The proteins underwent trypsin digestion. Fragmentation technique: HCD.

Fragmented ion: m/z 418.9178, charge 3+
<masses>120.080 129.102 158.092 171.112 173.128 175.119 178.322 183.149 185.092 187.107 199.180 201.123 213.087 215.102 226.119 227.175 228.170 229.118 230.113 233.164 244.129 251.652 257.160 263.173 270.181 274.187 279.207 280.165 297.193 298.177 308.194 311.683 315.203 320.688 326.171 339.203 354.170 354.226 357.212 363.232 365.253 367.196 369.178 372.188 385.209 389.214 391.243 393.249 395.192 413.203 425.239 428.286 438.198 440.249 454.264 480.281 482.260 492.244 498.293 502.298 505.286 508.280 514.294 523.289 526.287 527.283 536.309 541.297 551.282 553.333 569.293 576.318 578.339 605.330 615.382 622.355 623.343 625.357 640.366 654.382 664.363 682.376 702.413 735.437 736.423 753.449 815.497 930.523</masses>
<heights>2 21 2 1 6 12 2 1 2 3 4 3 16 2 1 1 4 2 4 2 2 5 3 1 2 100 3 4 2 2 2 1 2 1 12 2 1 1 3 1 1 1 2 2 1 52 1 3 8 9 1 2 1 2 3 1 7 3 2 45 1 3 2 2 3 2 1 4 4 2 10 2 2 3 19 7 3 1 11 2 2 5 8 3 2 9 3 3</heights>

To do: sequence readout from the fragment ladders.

A neutral mass of 1253.732 Da follows from the precursor at m/z 418.9178 with charge 3+.

From the C-terminus, the y series, with water plus one proton (19.018) as its origin:
y1 175.119: +156.101 = R
y2 274.187: +99.068 = V
y3 389.214: +115.027 = D
y4 502.298: +113.084 = L/I
y5 615.382: +113.084 = L/I
y6 702.413: +87.031 = S
y7 815.497: +113.084 = L/I
y8 930.523: +115.026 = D
What remains between the final y ion and the whole peptide (MH+)? 324.22 = a gap (residues unknown)

b series, read from the N-terminus, beginning at a proton (1.007):
b2 228.170: +227.163 = a gap (could be K + V, in either order)
b4 440.249: +212.079 = a gap (could be D + P, in either order)
b5 553.333: +113.084 = L/I
b6 640.366: +87.033 = S
b7 753.449: +113.083 = L/I

From b 228.170, y 930.523 and the neutral mass: 97.05 = P

Putting the steps together: <gap 227.163>PDLSLLDVR. This is not a full sequence. L stands for leucine or isoleucine, which have the same mass.

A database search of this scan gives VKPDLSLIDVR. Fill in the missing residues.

227.163: VK, 227.163 by calculation
Its calculated mass is 1253.734 Da, and the precursor gives 1253.732.

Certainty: 99%
Ion assignments:
- 158.092: y1-NH3
- 173.128: LS-CO internal
- 175.119: y1
- 185.092: PD-CO internal
- 187.107: DV-CO internal
- 199.180: LI-CO internal
- 201.123: LS internal
- 213.087: PD internal
- 215.102: DV internal
- 227.175: LI internal
- 228.170: b2
- 229.118: DL internal
- 251.652: y4++
- 257.160: y2-NH3
- 274.187: y2
- 308.194: y5++
- 311.683: b6-H2O++
- 320.688: b6++
- 326.171: PDL internal
- 372.188: y3-NH3
- 389.214: y3
- 413.203: PDLS internal
- 440.249: b4
- 454.264: KPDL internal
- 502.298: y4
- 505.286: y9-H2O++
- 514.294: y9++
- 526.287: PDLSL internal
- 536.309: b5-NH3
- 553.333: b5
- 578.339: y10++
- 615.382: y5
- 622.355: b6-H2O
- 623.343: b6-NH3
- 640.366: b6
- 702.413: y6
- 735.437: b7-H2O
- 736.423: b7-NH3
- 753.449: b7
- 815.497: y7
- 930.523: y8